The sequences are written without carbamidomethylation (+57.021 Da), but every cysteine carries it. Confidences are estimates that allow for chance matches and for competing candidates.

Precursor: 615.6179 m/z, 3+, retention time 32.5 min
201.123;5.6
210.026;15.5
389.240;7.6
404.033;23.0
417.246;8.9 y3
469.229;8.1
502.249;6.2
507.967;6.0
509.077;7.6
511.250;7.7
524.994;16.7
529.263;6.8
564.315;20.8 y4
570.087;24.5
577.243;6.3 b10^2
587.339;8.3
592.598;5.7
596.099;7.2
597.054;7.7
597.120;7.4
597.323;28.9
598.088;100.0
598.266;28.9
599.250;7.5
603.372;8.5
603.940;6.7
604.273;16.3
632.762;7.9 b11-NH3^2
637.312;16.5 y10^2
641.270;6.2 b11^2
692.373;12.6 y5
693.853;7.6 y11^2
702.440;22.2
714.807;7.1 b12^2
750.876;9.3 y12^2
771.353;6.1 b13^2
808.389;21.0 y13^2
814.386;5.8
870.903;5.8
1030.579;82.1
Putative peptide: DNDNLTDHDLQFIER (confident)
Modifications: none; Chemical formula: C77H117N23O30; Error: -1.0 ppm; Explained intensity: 21%; Backbone bonds with an ion: 8 of 14; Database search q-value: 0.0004; Precursor neutral mass: 1843.832 Da

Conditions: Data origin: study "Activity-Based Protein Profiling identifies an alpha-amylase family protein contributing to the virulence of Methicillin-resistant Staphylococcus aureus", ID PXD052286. Biological source: Staphylococcus aureus. Recorded for this sample: strain: USA300 JE2; material: cells; medium: tryptic soy agar with 100 mM MgCl2; time: 24 h growth; extract: streptavidin enrichment of probe-labelled proteins. Peptides were generated by digestion with trypsin. Fragmentation by CID; spectra measured on LTQ Orbitrap.